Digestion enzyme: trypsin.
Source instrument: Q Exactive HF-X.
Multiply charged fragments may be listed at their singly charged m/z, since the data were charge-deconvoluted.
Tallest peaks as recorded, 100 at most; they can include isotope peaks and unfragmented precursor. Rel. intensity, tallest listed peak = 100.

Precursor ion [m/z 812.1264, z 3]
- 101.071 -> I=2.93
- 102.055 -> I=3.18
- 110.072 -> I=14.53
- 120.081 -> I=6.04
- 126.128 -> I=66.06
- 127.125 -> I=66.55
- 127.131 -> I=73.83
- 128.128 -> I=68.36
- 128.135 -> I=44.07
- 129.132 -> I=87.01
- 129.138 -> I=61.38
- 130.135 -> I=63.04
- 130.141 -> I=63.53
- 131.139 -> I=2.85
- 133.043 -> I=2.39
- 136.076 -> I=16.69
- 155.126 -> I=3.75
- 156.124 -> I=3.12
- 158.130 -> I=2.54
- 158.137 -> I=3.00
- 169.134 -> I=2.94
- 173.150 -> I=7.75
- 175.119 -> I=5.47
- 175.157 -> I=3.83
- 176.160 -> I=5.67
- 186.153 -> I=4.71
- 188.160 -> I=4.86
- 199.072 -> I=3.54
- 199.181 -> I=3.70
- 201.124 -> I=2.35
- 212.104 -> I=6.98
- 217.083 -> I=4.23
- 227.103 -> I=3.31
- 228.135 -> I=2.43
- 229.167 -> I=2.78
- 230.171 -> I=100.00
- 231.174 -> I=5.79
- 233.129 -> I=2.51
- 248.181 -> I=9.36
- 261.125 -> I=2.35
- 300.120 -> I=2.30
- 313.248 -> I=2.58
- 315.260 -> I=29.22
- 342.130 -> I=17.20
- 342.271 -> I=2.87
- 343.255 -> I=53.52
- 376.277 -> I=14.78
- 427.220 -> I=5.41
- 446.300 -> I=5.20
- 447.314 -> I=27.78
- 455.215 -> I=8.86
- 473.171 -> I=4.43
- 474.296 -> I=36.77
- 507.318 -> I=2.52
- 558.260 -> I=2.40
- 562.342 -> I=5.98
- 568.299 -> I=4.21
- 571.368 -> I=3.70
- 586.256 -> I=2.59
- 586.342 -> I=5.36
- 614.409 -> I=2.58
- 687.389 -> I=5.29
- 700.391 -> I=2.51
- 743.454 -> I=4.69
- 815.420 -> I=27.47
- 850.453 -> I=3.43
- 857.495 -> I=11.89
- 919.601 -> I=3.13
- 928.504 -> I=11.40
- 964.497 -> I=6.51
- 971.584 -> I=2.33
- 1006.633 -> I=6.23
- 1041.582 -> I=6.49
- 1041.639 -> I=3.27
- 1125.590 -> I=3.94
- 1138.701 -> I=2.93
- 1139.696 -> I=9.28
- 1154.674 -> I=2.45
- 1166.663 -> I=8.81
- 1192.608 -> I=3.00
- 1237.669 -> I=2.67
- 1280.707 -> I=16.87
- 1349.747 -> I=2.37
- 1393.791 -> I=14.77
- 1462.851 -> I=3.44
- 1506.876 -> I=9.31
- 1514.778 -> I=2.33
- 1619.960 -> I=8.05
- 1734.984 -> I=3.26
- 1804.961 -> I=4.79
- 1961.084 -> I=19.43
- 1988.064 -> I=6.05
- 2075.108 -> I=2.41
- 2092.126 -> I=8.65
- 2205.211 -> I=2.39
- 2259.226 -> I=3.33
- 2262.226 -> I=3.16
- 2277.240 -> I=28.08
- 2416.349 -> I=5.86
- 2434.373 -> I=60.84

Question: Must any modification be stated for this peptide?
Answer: Yes, specifically a TMT 6/10/11-plex tag on the N-terminus, carbamidomethylation on C10, a TMT 6/10/11-plex tag on K12 and a TMT 6/10/11-plex tag on K15.

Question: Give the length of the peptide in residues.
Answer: Residue count: 15.

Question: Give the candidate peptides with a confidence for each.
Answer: [TMT6plex]-IMPEDIIINC[Carbamidomethyl]SK[TMT6plex]DAK[TMT6plex] - near certain

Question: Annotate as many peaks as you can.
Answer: 230.171 = cleaved tag; 129.132 = tag reporter; 127.131 = tag reporter; 128.128 = tag reporter; 127.125 = tag reporter; 126.128 = tag reporter; 130.141 = tag reporter; 130.135 = tag reporter; 129.138 = tag reporter; 2434.373 = precursor; 343.255 = b1; 128.135 = tag reporter; 474.296 = b2; 315.260 = a1; 447.314 = y2; 815.420 = b5; 1961.084 = y13; 342.130 = int PED; 1280.707 = y7; 376.277 = y1; 1393.791 = y8; 928.504 = b6; 1506.876 = y9; 455.215 = int PEDI; 1166.663 = y6; 2092.126 = y14; 1619.960 = y10; 1041.582 = b7; 1006.633 = y5; 1988.064 = b13; 562.342 = y3; 231.174 = cleaved tag iso1; 446.300 = a2; 473.171 = int MPED; 568.299 = int PEDII; 1734.984 = y11; 102.055 = imm. E; 919.601 = y4; 131.139 = tag reporter; 700.391 = b4; 1154.674 = b8; 2075.108 = y14-17; 133.043 = imm. C(cam)

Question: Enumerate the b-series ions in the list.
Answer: b1, b2, b4, b5, b6, b7, b8 and b13.

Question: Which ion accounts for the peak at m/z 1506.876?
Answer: The peak at m/z 1506.876 comes from y9, that is, the last 9 residues (IINCSKDAK), charge 1+.